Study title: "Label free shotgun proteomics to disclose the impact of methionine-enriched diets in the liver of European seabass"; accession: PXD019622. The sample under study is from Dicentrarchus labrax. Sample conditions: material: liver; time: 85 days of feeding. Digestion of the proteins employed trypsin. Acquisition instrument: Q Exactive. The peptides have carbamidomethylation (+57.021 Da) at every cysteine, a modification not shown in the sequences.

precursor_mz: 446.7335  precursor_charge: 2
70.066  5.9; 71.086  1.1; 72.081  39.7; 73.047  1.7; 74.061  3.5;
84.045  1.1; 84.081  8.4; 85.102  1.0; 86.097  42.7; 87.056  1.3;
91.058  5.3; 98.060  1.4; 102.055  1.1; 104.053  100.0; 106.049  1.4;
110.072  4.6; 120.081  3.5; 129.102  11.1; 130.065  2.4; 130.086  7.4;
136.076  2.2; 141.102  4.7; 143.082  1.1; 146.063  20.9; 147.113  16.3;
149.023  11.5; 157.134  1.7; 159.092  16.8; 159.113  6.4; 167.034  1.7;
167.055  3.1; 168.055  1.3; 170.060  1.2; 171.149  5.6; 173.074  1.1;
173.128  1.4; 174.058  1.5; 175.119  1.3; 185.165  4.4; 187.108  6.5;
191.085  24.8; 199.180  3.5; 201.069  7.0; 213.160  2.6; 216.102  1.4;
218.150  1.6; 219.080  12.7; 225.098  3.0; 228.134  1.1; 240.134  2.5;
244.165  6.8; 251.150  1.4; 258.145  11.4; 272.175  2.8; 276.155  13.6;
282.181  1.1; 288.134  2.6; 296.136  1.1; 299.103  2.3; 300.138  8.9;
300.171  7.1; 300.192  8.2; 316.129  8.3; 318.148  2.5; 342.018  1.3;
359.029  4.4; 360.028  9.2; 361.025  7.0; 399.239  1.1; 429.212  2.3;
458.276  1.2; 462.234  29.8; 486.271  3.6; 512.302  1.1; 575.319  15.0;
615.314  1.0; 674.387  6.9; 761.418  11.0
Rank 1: MSVIWEK (0.99)
Precursor error: +0.0 ppm; Share of listed intensity explained: 76%; Cleavages seen: 6 of 6; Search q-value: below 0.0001; Residues whose order the peaks leave open: none
Fragment annotation: 72.081 (imm V), 84.045 (imm E-18), 84.081 (imm K-17), 86.097 (imm L/I), 102.055 (imm E), 104.053 (imm M), 129.102 (y(1)-18), 130.086 (y(1)-17), 147.113 (y(1)), 159.092 (imm W), 159.113 (internal-SV-28), 185.165 (internal-VI-28), 187.108 (internal-SV), 191.085 (a(2)), 201.069 (b(2)-18), 213.160 (internal-VI), 219.080 (b(2)), 258.145 (y(2)-18), 272.175 (internal-IW-28), 276.155 (y(2)), 282.181 (internal-SVI-18), 288.134 (internal-WE-28), 300.138 (b(3)-18), 300.171 (internal-IW), 300.192 (internal-SVI), 316.129 (internal-WE), 318.148 (b(3)), 399.239 (internal-VIW), 429.212 (internal-IWE), 462.234 (y(3)), 486.271 (internal-SVIW), 575.319 (y(4)), 674.387 (y(5)), 761.418 (y(6))